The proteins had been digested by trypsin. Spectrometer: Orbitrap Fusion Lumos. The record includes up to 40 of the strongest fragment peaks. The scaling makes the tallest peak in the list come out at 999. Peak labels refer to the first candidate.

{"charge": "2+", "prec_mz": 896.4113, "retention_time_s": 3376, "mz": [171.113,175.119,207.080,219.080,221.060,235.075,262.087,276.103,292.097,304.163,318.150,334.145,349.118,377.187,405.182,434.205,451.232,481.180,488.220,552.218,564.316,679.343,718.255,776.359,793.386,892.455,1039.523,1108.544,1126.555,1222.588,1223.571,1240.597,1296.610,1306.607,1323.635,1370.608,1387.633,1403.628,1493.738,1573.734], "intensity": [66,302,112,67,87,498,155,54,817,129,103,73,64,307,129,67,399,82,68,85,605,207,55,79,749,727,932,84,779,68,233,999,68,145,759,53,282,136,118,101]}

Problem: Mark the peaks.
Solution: 175.119 = y1 +R, 304.163 = y2 +E, 451.232 = y3 +F, 564.316 = y4 +L, 679.343 = y5 +D, 793.386 = y6 +N, 892.455 = y7 +V, 1039.523 = y8 +F, 1126.555 = y9 +S, 1240.597 = y10 +N, 1387.633 = y11 +M(ox), 292.097 = b3 +GM(ox)S, 405.182 = b4 +I, 552.218 = b5 +M(ox), 434.205 = y3-NH3, 776.359 = y6-NH3, 1108.544 = y9-H2O, 1222.588 = y10-H2O, 1223.571 = y10-NH3, 1323.635 = y11-CH4SO, 1370.608 = y11-NH3, 488.220 = b5-CH4SO, 377.187 = a4, 207.080 = internal M(ox)S-CO, 235.075 = internal M(ox)S, 262.087 = internal M(ox)N, 349.118 = internal M(ox)NS

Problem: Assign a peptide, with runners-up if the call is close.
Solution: GM(ox)SIM(ox)NSFVNDLFER, high

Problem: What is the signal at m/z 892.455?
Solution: For m/z 892.455, the assignment is y7: the last 7 residues (VNDLFER), charge 1+.

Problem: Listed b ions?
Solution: b3, b4 and b5.